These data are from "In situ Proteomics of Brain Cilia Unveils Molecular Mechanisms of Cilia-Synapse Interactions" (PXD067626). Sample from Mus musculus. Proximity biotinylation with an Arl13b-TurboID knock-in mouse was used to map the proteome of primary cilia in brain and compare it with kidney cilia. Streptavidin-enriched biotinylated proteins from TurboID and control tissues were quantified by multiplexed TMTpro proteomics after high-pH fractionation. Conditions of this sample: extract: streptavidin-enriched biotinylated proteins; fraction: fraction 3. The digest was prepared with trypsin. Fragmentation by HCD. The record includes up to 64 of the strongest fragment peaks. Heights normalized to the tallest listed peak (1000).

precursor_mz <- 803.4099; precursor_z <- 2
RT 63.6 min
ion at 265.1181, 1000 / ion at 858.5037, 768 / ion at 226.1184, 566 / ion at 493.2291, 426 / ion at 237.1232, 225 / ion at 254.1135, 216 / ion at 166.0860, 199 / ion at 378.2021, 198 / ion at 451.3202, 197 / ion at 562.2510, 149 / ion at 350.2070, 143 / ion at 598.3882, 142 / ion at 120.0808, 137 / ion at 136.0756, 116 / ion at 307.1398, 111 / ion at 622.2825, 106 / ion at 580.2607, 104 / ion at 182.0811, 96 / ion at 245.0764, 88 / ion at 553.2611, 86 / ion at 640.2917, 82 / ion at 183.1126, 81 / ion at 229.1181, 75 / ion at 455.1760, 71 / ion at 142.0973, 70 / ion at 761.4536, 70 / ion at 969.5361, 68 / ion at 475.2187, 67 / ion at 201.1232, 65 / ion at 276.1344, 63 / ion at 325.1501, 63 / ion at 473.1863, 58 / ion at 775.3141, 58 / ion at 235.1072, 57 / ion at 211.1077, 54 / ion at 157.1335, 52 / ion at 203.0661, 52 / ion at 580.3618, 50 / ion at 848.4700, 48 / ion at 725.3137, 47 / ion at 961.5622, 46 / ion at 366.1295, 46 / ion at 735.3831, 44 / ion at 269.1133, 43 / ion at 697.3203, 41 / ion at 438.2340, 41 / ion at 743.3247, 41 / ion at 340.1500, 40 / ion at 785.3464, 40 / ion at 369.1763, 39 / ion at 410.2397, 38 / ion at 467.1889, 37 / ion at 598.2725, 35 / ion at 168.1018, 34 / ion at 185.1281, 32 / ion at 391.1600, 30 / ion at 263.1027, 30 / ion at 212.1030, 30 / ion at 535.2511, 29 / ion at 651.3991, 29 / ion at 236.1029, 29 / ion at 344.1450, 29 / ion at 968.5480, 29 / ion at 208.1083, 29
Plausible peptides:
  EVEDFQPYFK[+304.2071]: secure
Modified residues: a TMTpro tag on K10 | Chemical formula: C70[13C]7H109N13[15N]2O22 | Precursor mass error: +0.3 ppm | Intensity explained: 27% | Backbone bonds with an ion: 6 of 9 | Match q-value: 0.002 | From protein: Peroxiredoxin-like 2A (Prxl2a, Q9CYH2) | Taxon: Mus musculus | Neutral mass: 1604.805 Da
Marked peaks: imm F (120.0808), imm Y (136.0756), a2 (201.1232), b2-H2O (211.1077), b2 (229.1181), b3-H2O (340.1500), internal VED (344.1450), internal DFQ (391.1600), y1 (451.3202), b4-H2O (455.1760), b4 (473.1863), y2 (598.3882), y3 (761.4536), y4 (858.5037), y5-NH3 (969.5361)